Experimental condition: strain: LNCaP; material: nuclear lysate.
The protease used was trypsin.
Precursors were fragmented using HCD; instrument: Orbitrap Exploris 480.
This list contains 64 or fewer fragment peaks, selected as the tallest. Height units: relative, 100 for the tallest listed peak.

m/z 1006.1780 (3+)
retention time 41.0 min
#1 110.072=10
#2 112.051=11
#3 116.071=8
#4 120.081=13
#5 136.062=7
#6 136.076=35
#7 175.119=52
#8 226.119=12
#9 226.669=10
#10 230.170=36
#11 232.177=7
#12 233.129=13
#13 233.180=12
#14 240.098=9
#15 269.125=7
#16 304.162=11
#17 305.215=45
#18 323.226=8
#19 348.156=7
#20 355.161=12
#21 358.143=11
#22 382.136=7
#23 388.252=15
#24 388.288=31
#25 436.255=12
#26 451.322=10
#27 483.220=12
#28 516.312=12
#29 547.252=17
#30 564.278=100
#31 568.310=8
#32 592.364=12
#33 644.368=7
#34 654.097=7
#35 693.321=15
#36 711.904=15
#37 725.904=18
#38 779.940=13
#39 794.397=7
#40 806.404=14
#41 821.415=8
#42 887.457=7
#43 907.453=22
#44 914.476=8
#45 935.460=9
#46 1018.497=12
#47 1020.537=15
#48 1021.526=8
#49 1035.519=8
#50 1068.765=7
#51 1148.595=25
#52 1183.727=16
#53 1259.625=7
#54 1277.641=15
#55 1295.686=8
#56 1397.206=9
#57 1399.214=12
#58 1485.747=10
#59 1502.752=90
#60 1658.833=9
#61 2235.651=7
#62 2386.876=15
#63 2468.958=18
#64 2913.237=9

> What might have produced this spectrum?
[+304.2071]-MQQENM[+15.9949]K[+304.2071]PQEQLTLEPYER - confident, 99%

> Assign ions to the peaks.
136.076 (Imm-Y), 175.119 (y1+), 226.119 (int. PQ), 304.162 (y2+), 305.215 (whole tag), 355.161 (int. PQE), 436.255 (b1+), 483.220 (int. PQEQ), 547.252 (y4-NH3+), 564.278 (y4+), 693.321 (y5+), 806.404 (y6+), 821.415 (b4+), 907.453 (y7+), 935.460 (b5+), 1018.497 (b6-CH4SO+), 1020.537 (y8+), 1148.595 (y9+), 1259.625 (y10-H2O+), 1277.641 (y10+), 1502.752 (y12+)

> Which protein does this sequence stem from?
rRNA 2'-O-methyltransferase fibrillarin (FBL, P22087), residues 286 to 304.

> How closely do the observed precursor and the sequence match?
The mass error is -5.6 ppm, as the calculated m/z is 1006.1836.